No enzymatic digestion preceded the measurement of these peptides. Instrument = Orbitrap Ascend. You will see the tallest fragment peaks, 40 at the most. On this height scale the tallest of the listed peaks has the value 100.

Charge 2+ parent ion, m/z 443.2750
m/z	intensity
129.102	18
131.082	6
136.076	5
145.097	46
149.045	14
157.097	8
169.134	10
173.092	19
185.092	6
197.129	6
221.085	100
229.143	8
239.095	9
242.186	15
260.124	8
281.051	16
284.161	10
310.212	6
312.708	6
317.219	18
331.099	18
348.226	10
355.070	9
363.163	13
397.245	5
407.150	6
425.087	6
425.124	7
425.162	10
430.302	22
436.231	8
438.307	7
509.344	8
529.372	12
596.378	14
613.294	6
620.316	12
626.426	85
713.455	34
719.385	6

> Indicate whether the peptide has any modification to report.
Modifications to report: none.

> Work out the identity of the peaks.
y3 at 317.219, y4 at 430.302, y5 at 529.372, y6 at 626.426, y7 at 713.455, b2 at 173.092, b3 at 260.124, y7-H2O++ at 348.226, a2 at 145.097, internal SP-CO at 157.097, internal PV-CO at 169.134, internal SP at 185.092, internal PV at 197.129, internal IK at 242.186, internal SPV at 284.161, internal PVI at 310.212, internal SPVI at 397.245, internal PVIK at 438.307, internal PVIKA at 509.344

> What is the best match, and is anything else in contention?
{"TASPVIKAV": "99%"}

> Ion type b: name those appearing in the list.
b2 and b3.

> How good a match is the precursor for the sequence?
The calculated m/z comes out at 443.2738, for an error of +2.6 ppm.